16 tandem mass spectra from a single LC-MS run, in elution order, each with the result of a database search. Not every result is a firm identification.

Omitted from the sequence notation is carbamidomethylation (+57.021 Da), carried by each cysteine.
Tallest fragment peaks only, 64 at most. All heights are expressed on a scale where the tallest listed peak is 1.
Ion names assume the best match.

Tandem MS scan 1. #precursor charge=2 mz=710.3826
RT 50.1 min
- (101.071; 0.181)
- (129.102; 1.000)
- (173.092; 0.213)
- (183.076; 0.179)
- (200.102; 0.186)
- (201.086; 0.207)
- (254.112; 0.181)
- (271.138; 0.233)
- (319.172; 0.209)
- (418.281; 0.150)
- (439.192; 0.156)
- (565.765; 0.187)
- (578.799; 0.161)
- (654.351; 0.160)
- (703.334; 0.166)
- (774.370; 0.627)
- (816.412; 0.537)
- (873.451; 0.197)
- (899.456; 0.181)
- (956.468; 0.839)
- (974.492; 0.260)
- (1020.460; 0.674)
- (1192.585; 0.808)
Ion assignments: y3 +GSR 319.17 | y7 703.33 | y8 +A 774.37 | y9 +V 873.45 | y10 +T 974.49 | y12 +FA 1192.59 | y10-H2O 956.47 | AT internal 173.09
Sequences that fit:
1. KVFATVATAPDGSR (confidence 90%)
Molecular formula: C62H102N18O20
Precursor neutral mass: 1418.751 Da
Order taken from the database: K1-V2, F3-A4, T8-D11, G12-R14

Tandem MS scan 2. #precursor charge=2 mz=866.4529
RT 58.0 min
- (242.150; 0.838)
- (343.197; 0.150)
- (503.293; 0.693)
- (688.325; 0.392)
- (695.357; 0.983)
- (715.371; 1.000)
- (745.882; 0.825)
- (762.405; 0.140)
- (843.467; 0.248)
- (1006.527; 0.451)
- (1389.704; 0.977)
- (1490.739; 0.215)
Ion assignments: y5 503.29 | y7 +PD 715.37 | y8 +K 843.47 | y9 +Y 1006.53 | y13 1389.70 | y13^2 695.36 | y14^2 +T 745.88 | b2 +LQ 242.15 | b3 +T 343.20
Sequences that fit:
1. LQTPTGQYKPDSGALR (confidence 90%)
Molecular formula: C75H122N22O25
Precursor neutral mass: 1730.891 Da
Order taken from the database: L1-Q2, P4-Q7, P10-D11, S12-R16

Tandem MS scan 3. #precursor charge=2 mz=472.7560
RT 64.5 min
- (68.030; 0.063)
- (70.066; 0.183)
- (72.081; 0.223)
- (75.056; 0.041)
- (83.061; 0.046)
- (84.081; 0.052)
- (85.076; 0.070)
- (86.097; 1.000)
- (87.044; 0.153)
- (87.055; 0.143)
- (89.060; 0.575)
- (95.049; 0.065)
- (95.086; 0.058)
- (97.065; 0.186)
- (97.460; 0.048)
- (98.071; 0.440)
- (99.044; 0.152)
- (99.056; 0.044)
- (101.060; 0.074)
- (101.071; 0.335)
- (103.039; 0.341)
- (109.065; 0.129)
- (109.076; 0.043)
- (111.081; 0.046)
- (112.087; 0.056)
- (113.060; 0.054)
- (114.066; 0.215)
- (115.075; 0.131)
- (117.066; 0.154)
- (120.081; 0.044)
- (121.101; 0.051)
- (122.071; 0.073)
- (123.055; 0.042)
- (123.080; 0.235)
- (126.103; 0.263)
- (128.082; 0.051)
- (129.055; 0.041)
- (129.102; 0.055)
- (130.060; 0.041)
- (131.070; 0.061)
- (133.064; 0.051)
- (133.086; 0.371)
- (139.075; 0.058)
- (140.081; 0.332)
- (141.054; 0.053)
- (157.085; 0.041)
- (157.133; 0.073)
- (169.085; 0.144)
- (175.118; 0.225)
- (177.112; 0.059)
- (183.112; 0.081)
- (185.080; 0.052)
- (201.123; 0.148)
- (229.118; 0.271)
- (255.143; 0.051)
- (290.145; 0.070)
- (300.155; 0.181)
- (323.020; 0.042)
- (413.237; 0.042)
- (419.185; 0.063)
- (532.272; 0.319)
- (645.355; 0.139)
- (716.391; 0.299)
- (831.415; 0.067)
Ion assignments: y1 +R 175.12 | y2 +D 290.15 | y3 +E 419.19 | y4 +L 532.27 | y5 +L 645.36 | y6 +A 716.39 | y7 +D 831.42 | b2 +LD 229.12 | b3 +A 300.16 | b4 +L 413.24 | a2 201.12 | imm L/I 86.10 | imm R-NH3 112.09
Sequences that fit:
1. LDALLEDR (confidence 99%)
Molecular formula: C40H69N11O15
Precursor neutral mass: 943.497 Da
Order taken from the database: none

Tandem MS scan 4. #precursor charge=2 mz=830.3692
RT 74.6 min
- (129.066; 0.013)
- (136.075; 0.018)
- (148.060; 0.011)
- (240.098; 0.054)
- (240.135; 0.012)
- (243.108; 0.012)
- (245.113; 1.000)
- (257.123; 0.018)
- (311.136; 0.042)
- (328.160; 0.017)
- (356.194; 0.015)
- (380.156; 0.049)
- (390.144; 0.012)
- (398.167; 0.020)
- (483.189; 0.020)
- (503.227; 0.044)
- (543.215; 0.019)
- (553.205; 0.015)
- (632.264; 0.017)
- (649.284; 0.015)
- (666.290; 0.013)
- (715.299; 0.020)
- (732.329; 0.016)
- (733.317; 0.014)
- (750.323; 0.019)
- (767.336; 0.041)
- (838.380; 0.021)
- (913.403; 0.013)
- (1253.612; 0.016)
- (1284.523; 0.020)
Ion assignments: y1 +E 148.06 | y2 +P 245.11 | b2 +QQ 257.12 | b3 +A 328.16 | b8 913.40 | b2-NH3 240.10 | b3-NH3 311.14 | b4-NH3 398.17 | b6-NH3 632.26 | b7-H2O 732.33 | b7-NH3 733.32 | b12-H2O 1284.52 | AG internal 129.07 | AGN internal 243.11 | AGNI internal 356.19 | M[+15.9949]AGN internal 390.14 | ATYM[+15.9949] internal 483.19 | imm Y 136.08
Sequences that fit:
1. QQASYATYM[+15.9949]AGNIPE (confidence 90%)
Molecular formula: C71H106N18O26S
Precursor neutral mass: 1658.724 Da
Order taken from the database: S4-Y8, M9-I13

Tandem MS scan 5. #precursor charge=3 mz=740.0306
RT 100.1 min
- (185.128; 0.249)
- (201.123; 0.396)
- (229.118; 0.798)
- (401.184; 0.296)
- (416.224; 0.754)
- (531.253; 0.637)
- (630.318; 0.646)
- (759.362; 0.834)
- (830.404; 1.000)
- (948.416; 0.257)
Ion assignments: y4 416.22 | y5 +D 531.25 | y6 +V 630.32 | y7 +E 759.36 | y8 +A 830.40 | b2 +EV 229.12 | a2 201.12 | LA internal 185.13 | VPGM[+15.9949] internal 401.18
Sequences that fit:
1. EVVPGM[+15.9949]VLTGM[+15.9949]ELAEVDGSPR (confidence 90%)
Molecular formula: C93H156N24O34S2
Precursor neutral mass: 2217.070 Da
Order taken from the database: E1-V2, V3-L13, G18-R21

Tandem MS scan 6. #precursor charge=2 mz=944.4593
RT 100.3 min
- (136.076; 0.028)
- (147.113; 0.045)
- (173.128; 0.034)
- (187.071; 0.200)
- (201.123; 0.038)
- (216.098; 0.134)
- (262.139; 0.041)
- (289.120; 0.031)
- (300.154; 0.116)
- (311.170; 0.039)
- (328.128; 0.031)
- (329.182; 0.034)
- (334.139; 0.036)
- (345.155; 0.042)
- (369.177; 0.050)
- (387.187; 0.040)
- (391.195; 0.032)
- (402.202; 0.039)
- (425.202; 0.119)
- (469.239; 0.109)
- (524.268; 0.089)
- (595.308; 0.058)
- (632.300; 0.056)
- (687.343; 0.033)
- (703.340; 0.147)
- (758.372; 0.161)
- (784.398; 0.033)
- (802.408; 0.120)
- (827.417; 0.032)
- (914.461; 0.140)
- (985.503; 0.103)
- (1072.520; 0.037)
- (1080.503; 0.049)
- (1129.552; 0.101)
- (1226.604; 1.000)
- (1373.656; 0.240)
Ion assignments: y1 +K 147.11 | y2 +D 262.14 | y3 +Y 425.20 | y4 +V 524.27 | y5 +A 595.31 | y6 +Y 758.37 | y8 +GV 914.46 | y9 +A 985.50 | y10 +S 1072.52 | y11 +G 1129.55 | y12 +P 1226.60 | y13 +F 1373.66 | y13^2 687.34 | b2 +GE 187.07 | b3 +L 300.15 | b4 +S 387.19 | b4-H2O 369.18 | LS-CO internal 173.13 | LS internal 201.12 | SQ internal 216.10 | LSQ-H2O internal 311.17 | LSQ internal 329.18 | AGVY internal 391.20 | PGSAGV internal 469.24 | imm Y 136.08
Sequences that fit:
1. GELSQFPGSAGVYAVYDK (confidence 99%)
Molecular formula: C86H126N20O28
Precursor neutral mass: 1886.904 Da
Order taken from the database: G1-E2, G11-V12

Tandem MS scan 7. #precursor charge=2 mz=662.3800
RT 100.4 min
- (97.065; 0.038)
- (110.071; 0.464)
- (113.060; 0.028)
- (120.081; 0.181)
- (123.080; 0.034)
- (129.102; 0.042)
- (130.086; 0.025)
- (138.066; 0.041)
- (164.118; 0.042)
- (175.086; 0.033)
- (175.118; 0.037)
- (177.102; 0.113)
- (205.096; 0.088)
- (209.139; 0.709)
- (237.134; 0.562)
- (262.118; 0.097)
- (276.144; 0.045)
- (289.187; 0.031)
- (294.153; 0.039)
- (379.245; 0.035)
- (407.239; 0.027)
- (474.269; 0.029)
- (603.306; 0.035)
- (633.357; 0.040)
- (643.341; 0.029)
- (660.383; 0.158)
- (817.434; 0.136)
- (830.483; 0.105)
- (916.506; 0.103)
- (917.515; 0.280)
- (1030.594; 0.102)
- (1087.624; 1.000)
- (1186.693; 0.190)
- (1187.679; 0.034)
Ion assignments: y1 +R 175.12 | y6 660.38 | y8 +GL 830.48 | y9 +S 917.52 | y10 +I 1030.59 | y11 +G 1087.62 | y12 +V 1186.69 | b2 +HV 237.13 | b3 +G 294.15 | b4 +I 407.24 | b3-H2O 276.14 | a2 209.14 | a4 379.25 | imm H 110.07 | imm F 120.08
Sequences that fit:
1. HVGISGLPLGAFR (confidence 99%)
Molecular formula: C61H98N18O15
Precursor neutral mass: 1322.745 Da
Order taken from the database: G6-L7, P8-F12

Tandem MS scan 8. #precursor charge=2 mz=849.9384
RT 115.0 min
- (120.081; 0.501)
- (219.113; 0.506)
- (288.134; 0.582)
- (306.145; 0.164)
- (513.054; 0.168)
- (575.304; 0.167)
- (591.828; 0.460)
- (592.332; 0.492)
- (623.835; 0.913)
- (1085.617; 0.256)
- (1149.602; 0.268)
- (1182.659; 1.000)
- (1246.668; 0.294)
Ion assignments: y9 1149.60 | y9^2 575.30 | y10 +P 1246.67 | y10^2 623.84 | b2 +FA 219.11 | b3 +S 306.15 | y9-CH4SO 1085.62 | y10-CH4SO 1182.66 | b3-H2O 288.13 | imm F 120.08
Sequences that fit:
1. FASFPPYLIM[+15.9949]QVNR (confidence 90%)
Molecular formula: C80H119N19O20S
Precursor neutral mass: 1697.862 Da
Order taken from the database: F1-A2, P6-R14

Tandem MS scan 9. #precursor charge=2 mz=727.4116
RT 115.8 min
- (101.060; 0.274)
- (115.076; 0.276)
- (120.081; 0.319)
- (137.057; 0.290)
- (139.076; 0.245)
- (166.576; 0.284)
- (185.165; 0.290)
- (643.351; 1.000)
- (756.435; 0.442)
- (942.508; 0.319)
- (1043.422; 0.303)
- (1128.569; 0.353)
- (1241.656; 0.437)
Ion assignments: y7 643.35 | y8 +L 756.44 | y9 +W 942.51 | y11 +GE 1128.57 | y12 +L 1241.66 | a2 185.17
Sequences that fit:
1. VILGEWLGPVGASR (confidence 90%)
Molecular formula: C67H108N18O18
Precursor neutral mass: 1452.809 Da
Order taken from the database: V1-I2, G4-E5, G8-R14

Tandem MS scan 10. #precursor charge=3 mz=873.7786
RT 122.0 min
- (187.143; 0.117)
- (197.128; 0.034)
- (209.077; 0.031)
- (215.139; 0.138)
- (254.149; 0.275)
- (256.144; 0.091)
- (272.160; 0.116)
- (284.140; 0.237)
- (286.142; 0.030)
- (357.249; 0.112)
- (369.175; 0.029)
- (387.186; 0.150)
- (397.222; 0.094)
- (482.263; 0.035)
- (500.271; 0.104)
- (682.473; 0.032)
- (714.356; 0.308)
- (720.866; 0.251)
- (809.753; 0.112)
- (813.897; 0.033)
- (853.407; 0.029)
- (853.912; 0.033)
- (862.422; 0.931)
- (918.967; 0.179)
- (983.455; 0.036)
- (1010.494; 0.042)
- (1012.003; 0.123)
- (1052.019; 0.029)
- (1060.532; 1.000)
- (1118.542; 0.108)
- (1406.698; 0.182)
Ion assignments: y6 714.36 | y9 +PGD 983.46 | y13^2 720.87 | y15^2 +AD 813.90 | y16^2 +P 862.42 | y17^2 +L 918.97 | y18^2 +W 1012.00 | y19^2 +P 1060.53 | b2 +LT 215.14 | b3 +G 272.16 | b5 +LD 500.27 | y16-NH3^2 853.91 | y19-NH3^2 1052.02 | b2-H2O 197.13 | b3-H2O 254.15 | b5-H2O 482.26 | a2 187.14 | PW-CO internal 256.14 | PW internal 284.14 | GLD internal 286.14 | TGLD internal 387.19 | PWL internal 397.22
Sequences that fit:
1. LTGLDPWLPADTTVRPGDTGAYFR (confidence 90%)
Molecular formula: C119H179N31O36
Precursor neutral mass: 2618.314 Da
Order taken from the database: L1-T2, L4-D5, A10-D11, T12-R15, P16-D18, T19-R24

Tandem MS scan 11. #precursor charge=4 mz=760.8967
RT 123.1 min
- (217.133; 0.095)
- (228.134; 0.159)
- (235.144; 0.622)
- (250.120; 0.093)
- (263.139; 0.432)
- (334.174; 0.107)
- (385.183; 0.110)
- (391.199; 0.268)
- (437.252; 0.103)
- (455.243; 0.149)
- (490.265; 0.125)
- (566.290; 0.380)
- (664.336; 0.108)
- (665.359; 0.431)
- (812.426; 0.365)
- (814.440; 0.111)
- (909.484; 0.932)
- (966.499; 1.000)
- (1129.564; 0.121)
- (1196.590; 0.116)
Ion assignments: y3 +YVR 437.25 | y4 +E 566.29 | y5 +V 665.36 | y6 +F 812.43 | y7 +P 909.48 | y7^2 455.24 | y8 +G 966.50 | y9 +Y 1129.56 | b2 +VY 263.14 | b3 +A 334.17 | b4 +G 391.20 | b5 +V 490.27 | b15^2 814.44 | a2 235.14 | LN internal 228.13
Sequences that fit:
1. VYAGVLITM[+15.9949]QRPPNAGLNYGPFVEYVR (confidence 90%)
Molecular formula: C140H214N36O38S
Precursor neutral mass: 3039.558 Da
Order taken from the database: V1-Y2, L6-A15, G16-N18, Y25-R27

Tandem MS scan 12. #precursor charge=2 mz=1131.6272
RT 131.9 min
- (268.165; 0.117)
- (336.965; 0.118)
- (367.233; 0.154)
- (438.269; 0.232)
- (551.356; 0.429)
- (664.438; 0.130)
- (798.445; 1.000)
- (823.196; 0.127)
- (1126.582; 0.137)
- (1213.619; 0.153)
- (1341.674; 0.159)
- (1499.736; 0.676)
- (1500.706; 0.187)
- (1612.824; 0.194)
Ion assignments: y8 798.45 | y12 1126.58 | y13 +S 1213.62 | y15 +GA 1341.67 | y17 +GT 1499.74 | y18 +L 1612.82 | b3 +VPA 268.17 | b4 +V 367.23 | PAVVA internal 438.27 | PAVVAL internal 551.36
Sequences that fit:
1. VPAVVALLGTGASAAADPAAAEALR (confidence 90%)
Molecular formula: C99H168N28O32
Precursor neutral mass: 2261.240 Da
Order taken from the database: V1-A3, V5-L7, G9-T10, G11-A12, A14-D17, P18-R25

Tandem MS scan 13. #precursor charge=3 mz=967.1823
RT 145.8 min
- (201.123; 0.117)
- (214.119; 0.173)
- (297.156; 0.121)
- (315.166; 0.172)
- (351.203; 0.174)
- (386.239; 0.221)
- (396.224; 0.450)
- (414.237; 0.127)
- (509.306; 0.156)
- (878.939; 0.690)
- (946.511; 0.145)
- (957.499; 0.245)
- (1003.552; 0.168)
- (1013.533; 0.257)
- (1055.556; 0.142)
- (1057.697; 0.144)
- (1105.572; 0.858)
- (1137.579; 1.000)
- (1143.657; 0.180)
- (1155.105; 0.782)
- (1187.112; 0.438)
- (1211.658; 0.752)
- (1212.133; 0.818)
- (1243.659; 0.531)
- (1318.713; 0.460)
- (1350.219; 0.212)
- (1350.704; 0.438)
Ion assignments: y7 946.51 | y8 +G 1003.55 | y16^2 878.94 | y18^2 +LR 1013.53 | y20^2 +TM[+15.9949] 1137.58 | y21^2 +V 1187.11 | y22^2 +L 1243.66 | y25^2 +GGV 1350.22 | b2 +SL 201.12 | b4 +GG 315.17 | b5 +V 414.24 | b11 1143.66 | y20-CH4SO^2 1105.57 | y22-CH4SO^2 1211.66 | b4-H2O 297.16 | b5-H2O 396.22 | b6-H2O 509.31 | b24-NH3^2 1212.13 | a5 386.24 | GGV internal 214.12
Sequences that fit:
1. SLGGVLVTM[+15.9949]LRPPGAGPNYGPFLEWVR (confidence 90%)
Molecular formula: C134H207N35O35S
Precursor neutral mass: 2898.525 Da
Order taken from the database: S1-L2, T8-M9, L10-R11, P12-Y19, P21-R27

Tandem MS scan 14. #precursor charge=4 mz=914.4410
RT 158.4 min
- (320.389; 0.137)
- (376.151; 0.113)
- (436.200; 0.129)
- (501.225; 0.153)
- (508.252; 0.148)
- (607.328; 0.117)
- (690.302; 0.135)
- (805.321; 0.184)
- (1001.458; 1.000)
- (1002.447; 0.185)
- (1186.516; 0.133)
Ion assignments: y6 690.30 | y7 +D 805.32 | y9 +PV 1001.46 | y9^2 501.23 | y11 +NA 1186.52 | b4 508.25 | b5 +V 607.33 | LM[+15.9949]D internal 376.15
Sequences that fit:
1. FFNVVLESANGDLALM[+15.9949]DAVLEGFNAPVDEGAEER (confidence 60%)
Precursor neutral mass: 3653.735 Da

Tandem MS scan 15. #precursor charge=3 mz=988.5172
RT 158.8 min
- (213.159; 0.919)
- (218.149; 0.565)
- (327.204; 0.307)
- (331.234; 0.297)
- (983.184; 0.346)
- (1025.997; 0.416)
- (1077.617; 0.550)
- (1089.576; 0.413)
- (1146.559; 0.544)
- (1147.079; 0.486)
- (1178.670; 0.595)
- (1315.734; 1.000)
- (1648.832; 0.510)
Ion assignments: y2 +AK 218.15 | y3 +I 331.23 | y9 1077.62 | y10 +T 1178.67 | y11 +H 1315.73 | y19^2 1089.58 | b2 +VI 213.16 | b3 +N 327.20 | b15 1648.83 | b20^2 1146.56
Sequences that fit:
1. VINTDDKPFDFTAALHTYIEVLEIAK (confidence 90%)
Molecular formula: C137H211N31O42
Precursor neutral mass: 2962.530 Da
Order taken from the database: V1-I2, T4-K7, P8-L15, Y18-E20, V21-E23, A25-K26

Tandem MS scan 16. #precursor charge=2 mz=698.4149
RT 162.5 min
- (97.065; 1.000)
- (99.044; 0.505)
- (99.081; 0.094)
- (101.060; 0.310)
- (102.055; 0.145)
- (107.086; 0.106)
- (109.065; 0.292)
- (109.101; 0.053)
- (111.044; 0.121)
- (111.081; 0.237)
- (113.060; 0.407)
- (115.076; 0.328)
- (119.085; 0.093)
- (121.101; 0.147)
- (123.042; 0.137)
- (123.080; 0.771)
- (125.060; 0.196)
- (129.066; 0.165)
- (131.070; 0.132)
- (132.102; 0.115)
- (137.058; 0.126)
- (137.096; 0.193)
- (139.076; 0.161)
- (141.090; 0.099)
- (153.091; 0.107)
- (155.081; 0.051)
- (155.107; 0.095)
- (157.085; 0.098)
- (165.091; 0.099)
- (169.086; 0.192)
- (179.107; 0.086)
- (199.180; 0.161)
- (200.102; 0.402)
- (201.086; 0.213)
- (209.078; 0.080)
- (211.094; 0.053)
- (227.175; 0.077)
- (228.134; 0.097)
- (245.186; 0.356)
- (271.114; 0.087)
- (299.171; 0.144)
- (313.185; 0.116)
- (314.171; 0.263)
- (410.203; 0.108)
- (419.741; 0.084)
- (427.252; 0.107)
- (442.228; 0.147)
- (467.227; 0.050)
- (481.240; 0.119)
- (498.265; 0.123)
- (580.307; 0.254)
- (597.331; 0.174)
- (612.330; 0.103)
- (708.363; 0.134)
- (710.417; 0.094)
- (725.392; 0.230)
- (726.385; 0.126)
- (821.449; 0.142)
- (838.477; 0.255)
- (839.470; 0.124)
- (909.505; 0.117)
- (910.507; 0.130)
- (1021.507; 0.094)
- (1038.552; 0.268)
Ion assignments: y1 +L 132.10 | y2 +L 245.19 | b2 +GA 129.07 | b3 +A 200.10 | b4 +L 313.19 | b6 +NA 498.27 | b7 +V 597.33 | b8 +Q 725.39 | b9 +I 838.48 | b10 +A 909.51 | b11 +E 1038.55 | y2-H2O 227.18 | b5-NH3 410.20 | b6-NH3 481.24 | b7-NH3 580.31 | b8-NH3 708.36 | b9-NH3 821.45 | ALN internal 299.17 | IAE internal 314.17 | IAEL internal 427.25 | QIAE internal 442.23 | imm E 102.06 | b10 13C 910.51
Sequences that fit:
1. GAALNAVQIAELLL (confidence 99%)
Molecular formula: C63H110N16O19
Precursor neutral mass: 1394.815 Da
Order taken from the database: G1-A2, N5-A6

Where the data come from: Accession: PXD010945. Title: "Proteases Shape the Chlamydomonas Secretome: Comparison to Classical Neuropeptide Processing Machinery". Origin (species): Chlamydomonas reinhardtii. The protease here was trypsin. Measurements were performed with Orbitrap Fusion as the instrument.